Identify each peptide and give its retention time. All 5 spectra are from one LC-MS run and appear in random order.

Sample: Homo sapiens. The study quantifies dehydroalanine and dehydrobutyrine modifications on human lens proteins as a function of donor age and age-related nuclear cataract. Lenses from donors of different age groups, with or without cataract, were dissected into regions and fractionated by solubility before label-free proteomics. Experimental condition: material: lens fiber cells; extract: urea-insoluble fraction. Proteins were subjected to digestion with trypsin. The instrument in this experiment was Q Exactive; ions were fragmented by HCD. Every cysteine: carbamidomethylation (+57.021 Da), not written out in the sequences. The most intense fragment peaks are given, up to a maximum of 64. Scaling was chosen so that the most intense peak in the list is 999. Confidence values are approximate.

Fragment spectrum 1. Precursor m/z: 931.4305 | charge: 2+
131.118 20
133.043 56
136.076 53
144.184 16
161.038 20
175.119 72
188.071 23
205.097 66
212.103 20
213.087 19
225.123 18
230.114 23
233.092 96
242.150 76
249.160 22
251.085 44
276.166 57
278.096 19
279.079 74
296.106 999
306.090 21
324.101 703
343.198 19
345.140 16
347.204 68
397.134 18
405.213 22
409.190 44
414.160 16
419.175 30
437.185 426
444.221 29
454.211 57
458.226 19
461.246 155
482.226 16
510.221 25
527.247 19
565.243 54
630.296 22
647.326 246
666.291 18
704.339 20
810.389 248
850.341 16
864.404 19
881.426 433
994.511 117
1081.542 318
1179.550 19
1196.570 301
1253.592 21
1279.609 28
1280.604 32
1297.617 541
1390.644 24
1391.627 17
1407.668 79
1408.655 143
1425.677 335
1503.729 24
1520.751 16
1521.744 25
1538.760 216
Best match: CYLQTDSIAYWNATR (confidence 0.99)
Peak annotations:
296.106 → a2+
324.101 → b2+
1297.617 → y11+
881.426 → y7+
437.185 → b3+
1425.677 → y12+
1081.542 → y9+
1196.570 → y10+
810.389 → y6+
647.326 → y5+
1538.760 → y13+
461.246 → y4+
1408.655 → y12-NH3+
994.511 → y8+
1407.668 → y12-H2O+
242.150 → LQ internal
175.119 → y1+
347.204 → y3+
276.166 → y2+
133.043 → a1+
565.243 → b4+
136.076 → immonium Y
409.190 → a3+
1280.604 → y11-H2O+ iso1
419.175 → b3-H2O+
444.221 → y4-NH3+
1279.609 → y11-H2O+
1521.744 → y13-NH3+
230.114 → QT internal
630.296 → y5-NH3+
405.213 → YLQ internal
306.090 → b2-H2O+
704.339 → y12-H2O++
212.103 → QT-H2O internal
864.404 → y7-NH3+
458.226 → LQTD internal
343.198 → LQT internal
1179.550 → y10-NH3+
666.291 → b5+
1520.751 → y13-H2O+
345.140 → QTD internal
850.341 → b7-H2O+
Recorded at 39.8 min

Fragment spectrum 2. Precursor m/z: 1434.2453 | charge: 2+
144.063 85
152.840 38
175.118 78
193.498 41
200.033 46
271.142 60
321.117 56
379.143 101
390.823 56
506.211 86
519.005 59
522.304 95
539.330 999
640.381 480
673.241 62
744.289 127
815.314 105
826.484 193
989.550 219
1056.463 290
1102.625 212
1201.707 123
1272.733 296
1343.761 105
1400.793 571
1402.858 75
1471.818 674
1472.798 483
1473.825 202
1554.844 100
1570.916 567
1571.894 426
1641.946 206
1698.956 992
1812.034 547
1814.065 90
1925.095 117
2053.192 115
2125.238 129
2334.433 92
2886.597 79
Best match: AFCYMAAQLLGAVAGAAVLYSVTPPAVR (confidence 0.99)
Peak annotations:
539.330 → y5+
1698.956 → y18+
1471.818 → y15+
1400.793 → y14+
1570.916 → y16+
1812.034 → y19+
640.381 → y6+
1272.733 → y12+
1056.463 → b9+
989.550 → y9+
1102.625 → y10+
1641.946 → y17+
826.484 → y8+
744.289 → b6+
1201.707 → y11+
1925.095 → y20+
2053.192 → y21+
815.314 → b7+
1343.761 → y13+
379.143 → b3+
522.304 → y5-NH3+
175.118 → y1+
673.241 → b5+
271.142 → AAQ internal
Recorded at 63.6 min

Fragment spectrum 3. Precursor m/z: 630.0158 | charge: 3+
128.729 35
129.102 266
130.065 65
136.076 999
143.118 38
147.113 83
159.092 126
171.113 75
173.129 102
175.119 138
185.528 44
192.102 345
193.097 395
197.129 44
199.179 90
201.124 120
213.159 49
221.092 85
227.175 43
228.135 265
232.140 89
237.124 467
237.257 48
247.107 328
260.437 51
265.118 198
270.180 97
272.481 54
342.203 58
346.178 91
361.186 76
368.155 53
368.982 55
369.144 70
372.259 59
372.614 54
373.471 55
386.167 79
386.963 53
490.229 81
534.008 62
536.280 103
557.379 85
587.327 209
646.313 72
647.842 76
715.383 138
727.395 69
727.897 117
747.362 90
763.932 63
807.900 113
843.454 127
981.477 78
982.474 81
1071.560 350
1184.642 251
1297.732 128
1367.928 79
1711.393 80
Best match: YTVAGVLLDIQQHFGVK (confidence 0.99)
Peak annotations:
136.076 → immonium Y
237.124 → a2+
1071.560 → y9+
247.107 → b2-H2O+
129.102 → y1-H2O+
228.135 → VAG internal
1184.642 → y10+
587.327 → y5+
265.118 → b2+
715.383 → y6+
1297.732 → y11+
843.454 → y7+
201.124 → TV internal
536.280 → y9++
173.129 → TV-CO internal
270.180 → GVL internal
346.178 → b3-H2O+
199.179 → LL-CO internal
147.113 → y1+
171.113 → VA internal
342.203 → LLD internal
213.159 → VL internal
227.175 → LL internal
143.118 → VA-CO internal
Recorded at 55.0 min

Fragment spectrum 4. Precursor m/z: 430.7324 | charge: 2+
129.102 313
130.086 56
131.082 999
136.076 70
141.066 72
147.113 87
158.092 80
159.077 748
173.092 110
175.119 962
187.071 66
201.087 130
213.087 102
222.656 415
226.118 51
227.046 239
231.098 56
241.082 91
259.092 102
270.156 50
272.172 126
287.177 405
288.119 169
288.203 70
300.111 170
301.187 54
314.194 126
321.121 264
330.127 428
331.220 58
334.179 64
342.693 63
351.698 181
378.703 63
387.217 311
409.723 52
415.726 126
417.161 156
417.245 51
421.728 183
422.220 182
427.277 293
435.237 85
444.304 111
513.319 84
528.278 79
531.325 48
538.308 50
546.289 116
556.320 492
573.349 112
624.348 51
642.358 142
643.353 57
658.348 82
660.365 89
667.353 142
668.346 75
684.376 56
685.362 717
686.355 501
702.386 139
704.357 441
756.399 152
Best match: SAEELRR (confidence 0.99)
Peak annotations:
131.082 → a2+
175.119 → y1+
159.077 → b2+
685.362 → y5-NH3+
556.320 → y4-NH3+
330.127 → AEE internal
287.177 → y4++
387.217 → y6++
427.277 → y3-NH3+
421.728 → precursor-H2O++
422.220 → precursor-NH3++
351.698 → y5++
288.119 → b3+
417.161 → b4+
756.399 → y6-NH3+
702.386 → y5+
201.087 → AE internal
314.194 → y2-NH3+
573.349 → y4+
444.304 → y3+
173.092 → AE-CO internal
259.092 → EE internal
241.082 → EE-H2O internal
158.092 → y1-NH3+
528.278 → EELR internal
141.066 → b2-H2O+
378.703 → y6-NH3++
342.693 → y5-H2O++
331.220 → y2+
684.376 → y5-H2O+
231.098 → EE-CO internal
Recorded at 16.2 min

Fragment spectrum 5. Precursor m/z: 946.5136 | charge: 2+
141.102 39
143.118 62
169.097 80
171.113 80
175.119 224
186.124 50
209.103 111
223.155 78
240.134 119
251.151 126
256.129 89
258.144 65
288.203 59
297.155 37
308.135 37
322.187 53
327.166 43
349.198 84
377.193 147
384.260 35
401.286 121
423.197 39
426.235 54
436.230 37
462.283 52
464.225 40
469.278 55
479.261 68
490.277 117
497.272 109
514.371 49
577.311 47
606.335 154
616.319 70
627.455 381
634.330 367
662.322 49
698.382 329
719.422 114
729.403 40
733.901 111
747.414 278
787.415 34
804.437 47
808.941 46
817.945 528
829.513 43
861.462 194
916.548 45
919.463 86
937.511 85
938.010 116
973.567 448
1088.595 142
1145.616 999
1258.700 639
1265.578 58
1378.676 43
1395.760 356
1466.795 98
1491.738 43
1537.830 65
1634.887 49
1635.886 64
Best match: GLSPAAHLGDGSSDLILIR (confidence 0.99)
Peak annotations:
1145.616 → y11+
1258.700 → y12+
817.945 → y16++
973.567 → y9+
627.455 → y5+
634.330 → b7+
1395.760 → y13+
698.382 → y13++
747.414 → b8+
175.119 → y1+
861.462 → y17++
606.335 → a7+
377.193 → PAAH internal
1088.595 → y10+
251.151 → HL internal
401.286 → y3+
240.134 → b3-H2O+
490.277 → PAAHL internal
938.010 → precursor-NH3++
719.422 → a8+
733.901 → y14++
209.103 → AH internal
497.272 → b6+
1466.795 → y14+
256.129 → SPA internal
919.463 → b10+
937.511 → precursor-H2O++
169.097 → PA internal
171.113 → b2+
223.155 → HL-CO internal
616.319 → b7-H2O+
479.261 → b6-H2O+
1537.830 → y15+
258.144 → b3+
1635.886 → y16+ iso1
143.118 → a2+
288.203 → y2+
1265.578 → b14+
469.278 → a6+
426.235 → b5+
322.187 → AHL internal
514.371 → y4+
1634.887 → y16+
804.437 → b9+
808.941 → y16-H2O++
916.548 → y8+
1491.738 → b16+
327.166 → SPAA internal
829.513 → y7+
729.403 → b8-H2O+
423.197 → HLGD internal
141.102 → PA-CO internal
384.260 → y3-NH3+
Recorded at 41.0 min